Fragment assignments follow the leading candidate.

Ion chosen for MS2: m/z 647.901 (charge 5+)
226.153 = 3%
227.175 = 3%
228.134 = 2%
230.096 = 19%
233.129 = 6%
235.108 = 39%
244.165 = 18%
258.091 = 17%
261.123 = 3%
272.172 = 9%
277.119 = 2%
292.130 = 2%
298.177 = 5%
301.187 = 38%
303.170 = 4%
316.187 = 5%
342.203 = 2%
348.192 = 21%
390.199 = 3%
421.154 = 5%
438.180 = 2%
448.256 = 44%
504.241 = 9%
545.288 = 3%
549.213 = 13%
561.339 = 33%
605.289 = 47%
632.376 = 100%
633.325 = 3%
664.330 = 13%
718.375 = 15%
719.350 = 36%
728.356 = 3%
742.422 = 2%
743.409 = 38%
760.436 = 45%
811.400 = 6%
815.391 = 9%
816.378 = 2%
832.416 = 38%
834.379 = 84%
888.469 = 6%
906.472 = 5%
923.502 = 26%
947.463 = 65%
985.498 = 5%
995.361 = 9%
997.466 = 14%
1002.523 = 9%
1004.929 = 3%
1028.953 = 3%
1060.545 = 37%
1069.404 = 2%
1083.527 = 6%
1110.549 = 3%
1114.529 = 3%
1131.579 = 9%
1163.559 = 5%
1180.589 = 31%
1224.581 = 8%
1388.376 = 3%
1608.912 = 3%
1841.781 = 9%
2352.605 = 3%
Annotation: y2-H2O (226.153), y2 (244.165), b3-H2O (298.177), y3 (301.187), b3 (316.187), int. PYC(+57.02) (421.154), y4 (448.256), int. PYC(+57.02)Q (549.213), y5 (561.339), y6 (632.376), y7-NH3 (743.409), y7 (760.436), y8-NH3 (906.472), y8 (923.502), y9 (1083.527), y10-NH3 (1163.559), y10 (1180.589)
Peptide call: TLTAGSHC(+57.02)EHDGKPYC(+57.02)QIPC(+57.02)YQALFGPK 0.90
Modifications: carbamidomethylation on C8, carbamidomethylation on C16 and carbamidomethylation on C20; Molecular formula: C141H211N39O43S3; Calculated mass: 3234.4685 Da; Intensity explained: 41%; Observed mass: 3234.469 Da; Order not fixed by the main ion series: T1-T3, A4-I18, P27-K28
Probable co-eluting peptide: YALLDSSC(+57.02)IPR, 2+, precursor 647.83. Ions: b2 (235.108), y2 (272.172), b3 (348.192), y4 (545.288), y6 (719.350), y7 (834.379), y8 (947.463), y9 (1060.545), y10 (1131.579)

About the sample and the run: Material from Schistosoma mansoni was analysed. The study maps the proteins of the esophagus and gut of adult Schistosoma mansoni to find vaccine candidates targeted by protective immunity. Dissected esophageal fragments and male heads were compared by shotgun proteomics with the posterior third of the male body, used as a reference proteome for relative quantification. Sample conditions: material: esophageal fragment; time: adult, 45 days after mouse infection. Protease used: trypsin.